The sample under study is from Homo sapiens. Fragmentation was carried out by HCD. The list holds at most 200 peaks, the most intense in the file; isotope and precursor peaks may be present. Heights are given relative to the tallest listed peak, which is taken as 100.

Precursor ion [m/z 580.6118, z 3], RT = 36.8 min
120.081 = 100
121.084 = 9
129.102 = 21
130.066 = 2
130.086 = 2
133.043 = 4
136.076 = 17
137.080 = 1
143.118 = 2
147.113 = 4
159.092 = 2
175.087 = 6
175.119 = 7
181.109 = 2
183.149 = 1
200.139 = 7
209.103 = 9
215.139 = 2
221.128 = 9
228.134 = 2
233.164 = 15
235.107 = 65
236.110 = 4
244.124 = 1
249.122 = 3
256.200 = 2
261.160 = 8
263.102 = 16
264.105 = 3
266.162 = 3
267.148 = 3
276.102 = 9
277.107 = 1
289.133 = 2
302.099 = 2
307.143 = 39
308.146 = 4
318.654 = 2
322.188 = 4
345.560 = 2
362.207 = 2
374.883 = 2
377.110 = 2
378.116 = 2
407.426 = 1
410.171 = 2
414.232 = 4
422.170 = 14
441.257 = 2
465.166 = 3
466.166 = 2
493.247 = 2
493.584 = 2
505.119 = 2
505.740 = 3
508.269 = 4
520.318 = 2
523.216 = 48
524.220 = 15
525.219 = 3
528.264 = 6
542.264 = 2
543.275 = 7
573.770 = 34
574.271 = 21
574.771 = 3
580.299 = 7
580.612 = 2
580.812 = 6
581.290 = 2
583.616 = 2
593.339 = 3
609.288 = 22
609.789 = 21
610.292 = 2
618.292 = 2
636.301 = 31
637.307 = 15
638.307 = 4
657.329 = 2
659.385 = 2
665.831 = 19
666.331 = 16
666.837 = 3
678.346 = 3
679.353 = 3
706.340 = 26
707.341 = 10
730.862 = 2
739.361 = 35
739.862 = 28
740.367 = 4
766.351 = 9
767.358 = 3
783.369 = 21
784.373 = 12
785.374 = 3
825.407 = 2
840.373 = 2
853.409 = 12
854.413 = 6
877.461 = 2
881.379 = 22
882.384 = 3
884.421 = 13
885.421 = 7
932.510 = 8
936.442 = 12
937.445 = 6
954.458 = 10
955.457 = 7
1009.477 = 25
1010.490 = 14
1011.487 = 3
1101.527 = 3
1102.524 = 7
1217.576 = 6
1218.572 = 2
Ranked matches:
* DFFLAHKDEEWFR (prob. 0.99)
Modified residues: none
Chemical formula: C83H110N20O22
Calculated mass: 1738.8104 Da
Precursor mass error: +1.8 ppm
Matched intensity: 50%
Bonds covered: 11 of 12
Neutral mass: 1738.814 Da
Labelled peaks: y1 = 175.119, y2 = 322.188, y3 = 508.269, y5 = 766.351, y6 = 881.379, y7 = 1009.477, y8^2 = 573.770, y9 = 1217.576, y9^2 = 609.288, y10^2 = 665.831, y11^2 = 739.361, y11^3 = 493.247, y12^3 = 542.264, b2 = 263.102, b3 = 410.171, a2 = 235.107, prec^3 = 580.612, internal AH-CO = 181.109, internal AH = 209.103, internal FL-CO = 233.164, internal FL = 261.160, internal HK = 266.162, imm. F = 120.081, imm. W = 159.092, imm. F 13C = 121.084, a2 13C = 236.110, b2 13C = 264.105, y11^3 13C = 493.584, y8^2 13C = 574.271, y8^2 13C2 = 574.771, y9^2 13C = 609.789, y9^2 13C2 = 610.292, y10^2 13C = 666.331, y10^2 13C2 = 666.837, y11^2 13C = 739.862, y11^2 13C2 = 740.367, y5 13C = 767.358, y6 13C = 882.384, y9 13C = 1218.572